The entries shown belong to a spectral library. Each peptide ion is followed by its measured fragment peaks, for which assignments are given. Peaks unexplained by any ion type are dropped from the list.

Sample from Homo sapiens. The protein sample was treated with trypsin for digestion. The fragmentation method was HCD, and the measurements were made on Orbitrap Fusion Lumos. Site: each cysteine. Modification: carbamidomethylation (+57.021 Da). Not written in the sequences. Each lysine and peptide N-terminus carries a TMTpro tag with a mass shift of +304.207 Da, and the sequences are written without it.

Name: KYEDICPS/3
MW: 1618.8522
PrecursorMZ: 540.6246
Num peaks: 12
136.076 2 Imm-Y
185.092 2 y2-H2O
203.103 56 y2
305.215 2 cleaved tag
345.123 2 y3-H2O
363.133 4 y3
369.262 6 b1 2+
450.794 5 b2 2+
515.316 6 b3 2+
572.829 100 b4 2+
629.371 19 b5 2+
709.386 9 b6 2+
Confidence: secure, 99%

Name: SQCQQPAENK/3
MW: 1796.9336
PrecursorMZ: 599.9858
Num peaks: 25
141.102 16 internal-PA-CO
169.097 16 internal-PA
289.097 17 internal-QC
298.140 14 internal-PAE
305.215 14 cleaved tag
392.247 26 b1
431.752 31 y5 2+
451.321 30 y1
486.776 7 y6-H2O 2+
492.311 7 a2
502.296 11 b2-H2O
520.306 86 b2
548.338 6 y2-NH3
565.364 55 y2
652.342 13 a3
676.397 11 y3-H2O
680.337 46 b3
694.407 45 y3
765.444 30 y4
780.401 11 a4
808.396 45 b4
845.472 8 y5-NH3
862.497 100 y5
908.460 15 a5
936.454 52 b5
Confidence: secure, 99%

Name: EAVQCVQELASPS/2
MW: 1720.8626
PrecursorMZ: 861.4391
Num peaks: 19
185.092 11 y2-H2O
203.103 100 y2
228.134 10 internal-VQ
258.109 35 internal-QE
272.124 11 y3-H2O
290.135 27 y3
388.165 13 internal-VQC
434.258 11 b1
505.295 21 b2
604.363 55 b3
732.422 66 b4
864.456 10 a5
892.452 65 b5
963.524 9 a6
991.520 81 b6
1119.579 28 b7
1248.621 42 b8
1361.704 19 b9
1432.741 14 b10
Confidence: secure, 99%

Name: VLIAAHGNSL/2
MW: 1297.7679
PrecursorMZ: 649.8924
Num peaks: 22
110.071 53 Imm-H
195.087 9 internal-HG
219.134 6 y2
305.214 6 cleaved tag
309.130 5 internal-HGN
376.288 5 a1
404.283 23 b1
455.296 27 b6 2+
483.807 36 b7 2+
517.367 28 b2
527.257 24 y5
540.828 30 b8 2+
575.339 12 b9-H2O 2+
575.833 7 b9-NH3 2+
584.344 15 b9 2+
598.294 8 y6
630.451 36 b3
640.886 10 prec-H2O 2+
641.379 17 prec-NH3 2+
669.332 7 y7
701.489 57 b4
772.526 100 b5
Confidence: secure, 99%

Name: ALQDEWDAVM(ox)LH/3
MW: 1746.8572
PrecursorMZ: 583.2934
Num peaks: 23
110.071 11 Imm-H
156.077 54 y1
159.092 100 Imm-W
244.093 9 internal-QD
245.077 15 internal-DE
269.161 23 y2
286.140 9 internal-DAV
302.113 9 internal-WD
318.148 10 internal-AVM(ox)
352.198 16 y3-CH4SO
376.252 84 b1
416.196 21 y3
433.175 13 internal-DAVM(ox)
489.336 74 b2
515.265 12 y4
522.303 9 y5-CH4SO
586.302 17 y5
617.395 31 b3
637.330 18 y6-CH4SO
701.328 24 y6
732.421 51 b4
833.469 11 a5
861.463 54 b5
Confidence: secure, 99%

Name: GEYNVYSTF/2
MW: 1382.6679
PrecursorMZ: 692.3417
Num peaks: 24
120.081 5 Imm-F
136.076 41 Imm-Y
161.092 4 internal-ST-CO
166.086 10 y1
171.077 2 internal-ST-H2O
189.087 7 internal-ST
233.092 4 internal-YS-H2O
249.124 7 y2-H2O
251.103 2 internal-YS
267.134 13 y2
278.114 5 internal-YN
336.156 3 y3-H2O
362.236 2 b1
491.279 22 b2
626.348 3 a3
654.343 21 b3
740.391 5 a4
768.385 100 b4
839.459 16 a5
867.453 49 b5
1002.521 3 a6
1030.516 9 b6
1099.538 4 b7-H2O
1117.548 2 b7
Confidence: secure, 99%